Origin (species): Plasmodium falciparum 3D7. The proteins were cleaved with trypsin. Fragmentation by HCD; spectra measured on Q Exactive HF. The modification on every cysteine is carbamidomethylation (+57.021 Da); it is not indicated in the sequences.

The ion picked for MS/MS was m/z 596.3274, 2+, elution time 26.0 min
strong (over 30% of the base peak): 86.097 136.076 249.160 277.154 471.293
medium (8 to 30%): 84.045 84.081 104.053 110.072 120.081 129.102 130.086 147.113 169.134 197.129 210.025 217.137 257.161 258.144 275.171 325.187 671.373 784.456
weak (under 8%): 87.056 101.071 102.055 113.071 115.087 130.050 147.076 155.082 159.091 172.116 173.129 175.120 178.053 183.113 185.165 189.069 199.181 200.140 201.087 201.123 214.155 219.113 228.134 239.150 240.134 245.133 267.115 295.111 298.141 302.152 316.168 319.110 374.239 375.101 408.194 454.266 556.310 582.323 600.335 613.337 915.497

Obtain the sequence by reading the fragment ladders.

The precursor ion (m/z 596.3274, charge 2+) has a neutral mass of 1190.640 Da.

Series: y; read from: C-terminus; start: water plus a proton (19.018):
y1 147.113: +128.095 = K
y2 275.171: +128.058 = Q
y3 374.239: +99.068 = V
y4 471.293: +97.054 = P
y5 600.335: +129.042 = E
y6 671.373: +71.038 = A
y7 784.456: +113.083 = L/I
y8 915.497: +131.041 = M
Delta (MH+ - last y): 276.15 = perhaps L/I + Y (order unknown)

Stepping through the b ions from the N-terminus, beginning from a proton (1.007):
b2 277.154: +276.147 = perhaps L/I + Y (order unknown)
b3 408.194: +131.040 = M

Putting the steps together: <276.147>MLAEPVQK. This is not a full sequence. Leu and Ile weigh the same, so both are written L.

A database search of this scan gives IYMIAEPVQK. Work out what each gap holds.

276.147 = IY (calculated 276.147)
Its calculated mass is 1190.637 Da, and the precursor gives 1190.640.

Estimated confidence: firm
Fragment annotation:
ion	m/z
Imm-L/I	86.097
Imm-Y	136.076
a2	249.160
y4	471.293
b2	277.154
y2-NH3	258.144
y1-H2O	129.102
int. PVQ	325.187
y2	275.171
int. MI-CO	217.137
Imm-K-NH3	84.081
y6	671.373
y1	147.113
y2-H2O	257.161
int. PV-CO	169.134
Imm-M	104.053
int. PV	197.129
Imm-E-H2O	84.045
y1-NH3	130.086
y7	784.456
y3	374.239
Imm-Q	101.071
int. YM-CO	267.115
y5-H2O	582.323
Imm-E	102.055
int. MI	245.133
y8	915.497
int. YM	295.111
int. MIA	316.168
int. AEP	298.141
y5	600.335
int. VQ	228.134
int. AE	201.087
b3	408.194
y4-NH3	454.266
int. VQ-CO	200.140